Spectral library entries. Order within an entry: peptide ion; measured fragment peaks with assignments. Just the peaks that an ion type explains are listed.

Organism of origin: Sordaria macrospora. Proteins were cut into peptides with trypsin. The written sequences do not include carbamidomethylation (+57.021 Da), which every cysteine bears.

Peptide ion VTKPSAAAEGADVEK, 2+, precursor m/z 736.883
129.102 839 y1-18
130.086 18 y1-17
147.112 46 y1
173.128 46 a2
201.123 30 b2
212.139 29 TK-18 internal
230.150 168 TK internal
258.146 18 y2-18
276.156 16 y2
311.207 19 b3-18
327.165 17 PSAA internal
329.217 11 b3
375.223 42 y3
490.249 13 y4
527.244 11 PSAAAE internal
572.777 19 y12^2+
618.311 83 y6
636.824 97 y13^2+
747.346 38 y7
818.382 57 y8
889.421 95 y9
960.448 66 y10
1047.497 91 y11
1098.544 29 b12
1126.529 69 y12-18
1144.550 999 y12
1272.637 17 y13
Probability correct: 99%